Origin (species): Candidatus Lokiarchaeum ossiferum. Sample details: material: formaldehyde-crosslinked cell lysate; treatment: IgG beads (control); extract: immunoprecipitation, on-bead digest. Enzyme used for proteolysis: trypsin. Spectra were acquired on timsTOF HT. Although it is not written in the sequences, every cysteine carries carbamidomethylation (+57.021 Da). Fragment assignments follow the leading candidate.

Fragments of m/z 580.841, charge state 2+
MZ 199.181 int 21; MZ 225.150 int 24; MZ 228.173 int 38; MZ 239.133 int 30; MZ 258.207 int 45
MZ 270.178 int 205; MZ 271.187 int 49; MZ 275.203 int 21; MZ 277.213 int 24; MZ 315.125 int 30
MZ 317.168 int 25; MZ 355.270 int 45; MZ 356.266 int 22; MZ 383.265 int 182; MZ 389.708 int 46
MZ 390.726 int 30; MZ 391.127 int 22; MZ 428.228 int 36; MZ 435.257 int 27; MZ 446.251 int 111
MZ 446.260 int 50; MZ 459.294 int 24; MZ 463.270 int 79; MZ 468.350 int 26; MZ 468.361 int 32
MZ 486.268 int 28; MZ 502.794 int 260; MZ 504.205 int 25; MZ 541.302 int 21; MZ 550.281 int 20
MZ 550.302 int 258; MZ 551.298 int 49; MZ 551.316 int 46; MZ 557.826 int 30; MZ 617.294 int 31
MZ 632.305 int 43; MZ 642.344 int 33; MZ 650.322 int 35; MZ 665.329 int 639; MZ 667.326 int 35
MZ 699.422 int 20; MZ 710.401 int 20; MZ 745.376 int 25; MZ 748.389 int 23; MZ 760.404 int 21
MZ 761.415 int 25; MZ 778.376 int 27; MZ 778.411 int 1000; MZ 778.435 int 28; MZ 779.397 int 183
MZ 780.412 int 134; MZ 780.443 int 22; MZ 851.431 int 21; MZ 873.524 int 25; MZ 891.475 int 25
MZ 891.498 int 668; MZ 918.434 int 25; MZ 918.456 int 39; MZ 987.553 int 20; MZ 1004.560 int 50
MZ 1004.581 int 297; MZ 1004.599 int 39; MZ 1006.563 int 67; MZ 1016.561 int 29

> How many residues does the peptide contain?
The peptide has 11 residues.

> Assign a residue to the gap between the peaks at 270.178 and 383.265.
The peaks are 113.087 apart, matching leucine or isoleucine (L/I) with residue mass 113.084.

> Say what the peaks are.
  270.178 b3
  355.270 a4
  383.265 b4
  389.708 y7²⁺
  391.127 int(DSGM)
  446.251 y8²⁺
  463.270 y4
  502.794 y9²⁺
  550.302 y5
  665.329 y6
  760.404 y7-H2O
  778.411 y7
  891.498 y8
  987.553 y9-NH3
  1004.581 y9

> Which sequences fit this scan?
GVLLIDSGMKK - confident, 99%

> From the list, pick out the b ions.
b3 and b4.

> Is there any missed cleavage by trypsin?
1: after K10.